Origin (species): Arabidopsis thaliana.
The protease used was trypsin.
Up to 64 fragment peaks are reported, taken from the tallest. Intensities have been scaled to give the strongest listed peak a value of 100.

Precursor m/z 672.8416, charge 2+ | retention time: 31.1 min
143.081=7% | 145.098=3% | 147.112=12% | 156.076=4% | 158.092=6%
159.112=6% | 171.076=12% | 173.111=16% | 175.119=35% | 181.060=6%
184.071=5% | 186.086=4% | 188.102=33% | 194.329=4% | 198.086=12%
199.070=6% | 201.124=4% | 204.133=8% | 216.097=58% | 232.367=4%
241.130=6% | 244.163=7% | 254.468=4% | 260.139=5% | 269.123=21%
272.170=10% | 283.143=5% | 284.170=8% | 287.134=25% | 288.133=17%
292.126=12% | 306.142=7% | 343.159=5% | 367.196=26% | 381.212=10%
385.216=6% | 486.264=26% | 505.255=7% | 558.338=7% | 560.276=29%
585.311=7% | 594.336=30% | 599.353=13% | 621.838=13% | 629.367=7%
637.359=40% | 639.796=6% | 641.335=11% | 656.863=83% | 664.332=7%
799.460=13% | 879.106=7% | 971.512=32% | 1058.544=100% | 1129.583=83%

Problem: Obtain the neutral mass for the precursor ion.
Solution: 1343.669 Da, obtained as 2 × (m/z − 1.00728).

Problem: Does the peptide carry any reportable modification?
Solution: No, none.

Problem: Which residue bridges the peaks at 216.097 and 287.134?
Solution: A difference of 71.037 is observed; it matches alanine (A), residue mass 71.037.

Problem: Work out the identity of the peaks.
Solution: 147.112 y1, 284.170 y2, 385.216 y3, 486.264 y4, 599.353 y5, 799.460 y7, 971.512 y9, 1058.544 y10, 1129.583 y11, 216.097 b2, 287.134 b3, 198.086 b2-H2O, 199.070 b2-NH3, 269.123 b3-H2O, 188.102 a2, 664.332 p-NH3 2+, 201.124 internal-SI

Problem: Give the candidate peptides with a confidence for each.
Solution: NTASGDSIITTHK
How sure: 0.99

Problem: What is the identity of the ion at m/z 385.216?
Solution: m/z 385.216 corresponds to y3, i.e. the last 3 residues (THK), charge 1+.

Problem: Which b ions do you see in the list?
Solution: b2 and b3.

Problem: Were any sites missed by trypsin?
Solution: Zero.